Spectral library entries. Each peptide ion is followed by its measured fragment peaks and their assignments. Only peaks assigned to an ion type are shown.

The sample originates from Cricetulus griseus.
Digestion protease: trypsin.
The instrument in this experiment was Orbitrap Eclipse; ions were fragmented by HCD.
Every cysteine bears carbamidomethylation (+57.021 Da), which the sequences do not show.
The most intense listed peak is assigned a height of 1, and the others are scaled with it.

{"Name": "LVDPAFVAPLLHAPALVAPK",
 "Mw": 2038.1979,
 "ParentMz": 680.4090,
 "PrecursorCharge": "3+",
 "msms": [[169.097,0.218,"internal PA"],[185.092,0.101,"internal DP-CO"],[185.165,1.000,"a2"],[213.087,0.164,"internal DP"],[213.160,0.437,"b2"],[244.166,0.506,"y2"],[284.125,0.385,"internal DPA"],[315.203,0.213,"y3"],[316.166,0.242,"internal PAF"],[318.182,0.082,"internal AFV"],[328.187,0.397,"b3"],[415.235,0.171,"internal PAFV"],[431.193,0.266,"internal DPAF"],[452.278,0.095,"y9^2+"],[486.272,0.187,"internal PAFVA"],[532.325,0.076,"internal PLLHA"],[571.348,0.358,"y17^3+"],[613.886,0.583,"y12^2+"],[649.404,0.551,"y13^2+"],[695.446,0.426,"y7"],[698.939,0.452,"y14^2+"],[766.482,0.293,"y8"],[772.472,0.582,"y15^2+"],[807.992,0.296,"y16^2+"],[856.518,0.659,"y17^2+"],[903.542,0.402,"y9"],[914.031,0.416,"y18^2+"],[914.532,0.514,"y18^2+ isotope"],[1016.627,0.095,"y10"],[1226.762,0.614,"y12"],[1297.800,0.271,"y13"],[1396.868,0.097,"y14"]]}
P(correct): 99%